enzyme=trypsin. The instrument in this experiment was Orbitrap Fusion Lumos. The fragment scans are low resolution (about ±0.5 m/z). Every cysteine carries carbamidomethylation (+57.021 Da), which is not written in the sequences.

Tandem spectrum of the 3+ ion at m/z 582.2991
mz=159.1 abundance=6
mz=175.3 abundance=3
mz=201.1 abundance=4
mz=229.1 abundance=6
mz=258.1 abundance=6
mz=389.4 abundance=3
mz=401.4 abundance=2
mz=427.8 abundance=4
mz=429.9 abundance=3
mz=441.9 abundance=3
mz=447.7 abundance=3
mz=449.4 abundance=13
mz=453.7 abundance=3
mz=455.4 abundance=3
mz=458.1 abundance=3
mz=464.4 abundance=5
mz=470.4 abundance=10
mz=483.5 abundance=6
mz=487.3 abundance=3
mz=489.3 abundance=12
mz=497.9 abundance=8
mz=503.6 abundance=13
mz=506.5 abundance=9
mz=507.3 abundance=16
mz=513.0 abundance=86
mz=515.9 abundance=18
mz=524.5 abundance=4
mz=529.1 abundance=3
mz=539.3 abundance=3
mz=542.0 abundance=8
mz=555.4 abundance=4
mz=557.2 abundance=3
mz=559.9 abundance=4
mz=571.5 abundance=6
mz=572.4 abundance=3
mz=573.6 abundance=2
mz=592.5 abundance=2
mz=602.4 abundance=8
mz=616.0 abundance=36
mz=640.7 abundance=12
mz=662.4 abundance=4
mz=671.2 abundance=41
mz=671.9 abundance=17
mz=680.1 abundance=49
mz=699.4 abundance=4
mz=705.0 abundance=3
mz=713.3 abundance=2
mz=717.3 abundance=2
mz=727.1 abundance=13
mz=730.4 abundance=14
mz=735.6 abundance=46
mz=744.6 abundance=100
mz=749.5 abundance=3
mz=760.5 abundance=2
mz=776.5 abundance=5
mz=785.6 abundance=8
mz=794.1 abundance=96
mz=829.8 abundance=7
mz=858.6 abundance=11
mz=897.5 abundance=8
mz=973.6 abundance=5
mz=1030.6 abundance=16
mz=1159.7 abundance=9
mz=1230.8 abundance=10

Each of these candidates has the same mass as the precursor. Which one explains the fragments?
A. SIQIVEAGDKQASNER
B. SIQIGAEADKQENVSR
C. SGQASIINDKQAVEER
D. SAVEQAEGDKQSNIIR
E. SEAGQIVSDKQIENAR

The answer is D. Tally of matched b and y ions: 6 for A, 8 for B, 7 for C, 22 for D and 12 for E.

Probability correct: 99%
Marked peaks: y1 175.3 | y3 401.4 | y5 602.4 | y6 730.4 | y7 858.6 | y7++ 429.9 | y8 973.6 | y9 1030.6 | y9++ 515.9 | y10 1159.7 | y11 1230.8 | y12++ 680.1 | y13++ 744.6 | y14++ 794.1 | b2 159.1 | y13-H2O++ 735.6 | y11++ or b12++ 616.0